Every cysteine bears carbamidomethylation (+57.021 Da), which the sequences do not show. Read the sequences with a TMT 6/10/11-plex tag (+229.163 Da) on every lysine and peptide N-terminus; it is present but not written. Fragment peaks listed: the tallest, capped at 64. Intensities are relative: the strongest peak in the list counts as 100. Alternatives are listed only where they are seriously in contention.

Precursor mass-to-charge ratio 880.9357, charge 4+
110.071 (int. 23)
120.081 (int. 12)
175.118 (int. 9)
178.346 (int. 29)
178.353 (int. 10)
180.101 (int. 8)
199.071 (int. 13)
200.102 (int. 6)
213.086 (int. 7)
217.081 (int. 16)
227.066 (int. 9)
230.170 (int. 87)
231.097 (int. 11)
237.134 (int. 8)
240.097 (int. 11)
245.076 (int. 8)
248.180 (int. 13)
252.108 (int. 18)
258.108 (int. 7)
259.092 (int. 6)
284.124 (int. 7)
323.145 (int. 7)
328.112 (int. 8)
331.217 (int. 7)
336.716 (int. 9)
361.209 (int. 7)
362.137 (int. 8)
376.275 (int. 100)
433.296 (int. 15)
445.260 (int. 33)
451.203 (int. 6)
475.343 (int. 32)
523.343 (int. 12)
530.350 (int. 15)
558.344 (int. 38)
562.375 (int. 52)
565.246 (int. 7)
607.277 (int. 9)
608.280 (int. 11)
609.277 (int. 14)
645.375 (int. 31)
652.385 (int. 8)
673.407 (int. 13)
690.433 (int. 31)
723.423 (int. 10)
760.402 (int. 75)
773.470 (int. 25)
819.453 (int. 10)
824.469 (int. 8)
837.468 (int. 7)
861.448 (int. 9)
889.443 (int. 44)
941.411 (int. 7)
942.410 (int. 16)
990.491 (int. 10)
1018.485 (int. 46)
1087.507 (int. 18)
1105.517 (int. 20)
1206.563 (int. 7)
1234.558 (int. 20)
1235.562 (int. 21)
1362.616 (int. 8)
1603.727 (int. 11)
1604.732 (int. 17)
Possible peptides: {"TNISDEESEQATEMLVHNAQNLM(+15.99)QSVK": 0.95}
Modifications: oxidation on M23 | Elemental formula: C140[13C]8H244N38[15N]2O54S2 | Precursor mass error: -2.6 ppm | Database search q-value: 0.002 | Residues whose order the peaks leave open: A11-L22
Fragment ions: 110.07: imm H, 199.07: int(ES-H2O), 200.10: int(QA), 213.09: int(TE-H2O), 217.08: int(ES), 227.07: int(DE-H2O), 230.17: whole tag, 231.10: int(TE), 237.13: int(VH), 240.10: int(EQ-H2O), 245.08: int(DE), 252.11: int(HN), 258.11: int(EQ), 259.09: int(EE), 323.15: int(HNA), 331.22: b1+, 336.72: y4-H2O++, 362.14: int(TEM), 376.28: y1+, 445.26: b2+, 451.20: int(HNAQ), 475.34: y2+, 530.35: a3+, 558.34: b3+, 562.38: y3+, 645.38: b4+, 673.41: y4-NH3+, 690.43: y4+, 760.40: b5+, 773.47: y5-CH4SO+, 819.45: y5-H2O+, 837.47: y5+, 861.45: a6+, 889.44: b6+, 990.49: a7+, 1018.49: b7+, 1087.51: b8-H2O+, 1105.52: b8+, 1206.56: a9+, 1234.56: b9+, 1235.56: b9+ isotope, 1362.62: b10+

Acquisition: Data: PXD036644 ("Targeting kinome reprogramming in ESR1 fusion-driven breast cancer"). Organisms in this study: Homo sapiens and Mus musculus. Cryo-pulverized tumors lysed in 8M urea, LysC/trypsin digested, TMT11 labelled, high-pH RP fractionated (96 to 25 fractions); Fe-NTA phosphopeptide enrichment; Easy-nLC 1200 with Orbitrap Fusion Lumos, HCD. Experimental condition: material: patient-derived xenograft tumor; clinical group: ER-positive breast cancer; fraction: 04. Digestion of the proteins employed trypsin. Ion dissociation was performed by HCD.